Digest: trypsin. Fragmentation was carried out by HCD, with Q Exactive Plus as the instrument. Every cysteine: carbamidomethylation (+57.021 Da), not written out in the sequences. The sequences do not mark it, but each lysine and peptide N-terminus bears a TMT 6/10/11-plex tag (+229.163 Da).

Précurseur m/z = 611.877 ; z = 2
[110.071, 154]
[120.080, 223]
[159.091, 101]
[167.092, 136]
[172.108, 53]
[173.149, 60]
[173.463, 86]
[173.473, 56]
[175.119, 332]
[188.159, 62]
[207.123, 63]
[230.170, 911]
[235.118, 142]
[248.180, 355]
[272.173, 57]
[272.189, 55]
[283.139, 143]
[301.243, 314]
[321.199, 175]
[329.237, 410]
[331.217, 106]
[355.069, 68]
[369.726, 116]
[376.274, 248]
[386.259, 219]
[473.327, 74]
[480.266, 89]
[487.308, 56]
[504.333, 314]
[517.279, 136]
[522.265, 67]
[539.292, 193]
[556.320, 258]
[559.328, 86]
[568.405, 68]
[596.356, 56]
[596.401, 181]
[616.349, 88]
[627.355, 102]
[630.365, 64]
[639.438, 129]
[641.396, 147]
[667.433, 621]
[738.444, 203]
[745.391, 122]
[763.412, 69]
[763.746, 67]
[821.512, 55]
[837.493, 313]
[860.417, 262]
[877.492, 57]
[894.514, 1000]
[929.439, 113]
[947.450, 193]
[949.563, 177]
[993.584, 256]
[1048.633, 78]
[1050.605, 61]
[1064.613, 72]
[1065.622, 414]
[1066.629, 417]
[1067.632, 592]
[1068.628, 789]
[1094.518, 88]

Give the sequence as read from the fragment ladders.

For the precursor at m/z 611.877 in charge state 2+, the neutral mass is 1221.739 Da.

Beginning at water plus a proton (19.018), read the y ions from the C-terminus:
y1 175.119: +156.101 = R
y? 556.320: +381.201 = a gap of unknown composition
y? 627.355: +71.035 = A
y? 837.493: +210.138 = a gap, perhaps L/I + P
y? 894.514: +57.021 = G
Step from the last y ion to MH+: 328.23 = V with the terminal +229.16

b series | from N-terminus | start H+ (1.007):
b1 329.237: +328.230 = V with the terminal +229.16
b2 386.259: +57.022 = G
b4 596.401: +210.142 = a gap, perhaps L/I + P
b5 667.433: +71.032 = A
b7 821.512: +154.079 = a gap, perhaps G + P
b8 949.563: +128.051 = Q
b9 1048.633: +99.070 = V
Remainder from the last b ion to MH+ minus water: 156.10 = R

Partial sequence: VG[gap 210.142]A[gap 154.079]QVR.

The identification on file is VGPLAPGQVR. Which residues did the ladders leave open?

210.142: PL, 210.137 by calculation
154.079: PG, 154.074 by calculation
Its calculated mass is 1221.740 Da, and the precursor gives 1221.739.

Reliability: confident, 99%
Labelled peaks: y1 at 175.119, y5 at 556.320, y6 at 627.355, y8 at 837.493, y9 at 894.514, b1 at 329.237, b2 at 386.259, b4 at 596.401, b5 at 667.433, b7 at 821.512, b8 at 949.563, b9 at 1048.633, y5-17 at 539.292, y9-17 at 877.492, a1 at 301.243, a5 at 639.438, int(PGQ) at 283.139, tag ion at 230.170